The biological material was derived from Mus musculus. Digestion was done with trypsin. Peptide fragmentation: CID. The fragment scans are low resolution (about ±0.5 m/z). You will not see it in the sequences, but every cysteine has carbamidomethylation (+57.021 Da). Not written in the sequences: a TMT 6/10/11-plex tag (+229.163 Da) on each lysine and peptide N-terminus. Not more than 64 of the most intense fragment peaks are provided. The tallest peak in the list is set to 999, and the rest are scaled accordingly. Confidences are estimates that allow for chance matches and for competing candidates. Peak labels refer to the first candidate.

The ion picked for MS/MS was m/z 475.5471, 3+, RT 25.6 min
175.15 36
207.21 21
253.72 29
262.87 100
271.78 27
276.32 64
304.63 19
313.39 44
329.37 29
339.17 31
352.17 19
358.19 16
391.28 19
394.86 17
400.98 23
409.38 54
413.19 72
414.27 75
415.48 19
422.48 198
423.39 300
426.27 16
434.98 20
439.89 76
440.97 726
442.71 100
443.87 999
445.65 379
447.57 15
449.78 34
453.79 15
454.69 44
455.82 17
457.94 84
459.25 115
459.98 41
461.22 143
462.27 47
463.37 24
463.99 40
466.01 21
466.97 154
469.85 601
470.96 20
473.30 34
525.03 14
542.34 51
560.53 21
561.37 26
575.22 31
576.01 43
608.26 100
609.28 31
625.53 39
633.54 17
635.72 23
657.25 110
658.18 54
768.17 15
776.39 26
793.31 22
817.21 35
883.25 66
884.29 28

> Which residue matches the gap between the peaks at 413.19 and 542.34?
The spacing of 129.15 matches glutamate (E), whose residue mass is 129.04.

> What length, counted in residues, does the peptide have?
Length: 9 residues.

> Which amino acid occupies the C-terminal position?
R, that is, arginine.

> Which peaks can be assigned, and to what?
| m/z | ion |
|---|---|
| 175.15 | y1 |
| 262.87 | y4-H2O 2+ |
| 271.78 | y4 2+ |
| 409.38 | y6 2+ |
| 413.19 | y3 |
| 461.22 | b2 |
| 462.27 | b2 iso1 |
| 469.85 | precursor-H2O 3+ |
| 542.34 | y4 |
| 575.22 | b7 2+ |
| 608.26 | b3 |
| 609.28 | b3 iso1 |
| 657.25 | y5 |
| 658.18 | y5 iso1 |
| 817.21 | y6 |
| 883.25 | b5 |
| 884.29 | b5 iso1 |

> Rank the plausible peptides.
ACFCDEHTR
Match confidence: 99%

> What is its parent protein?
Zinc finger protein 330 (Znf330, Q922H9), residues 191 to 199.

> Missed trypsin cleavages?
Missed cleavages: none.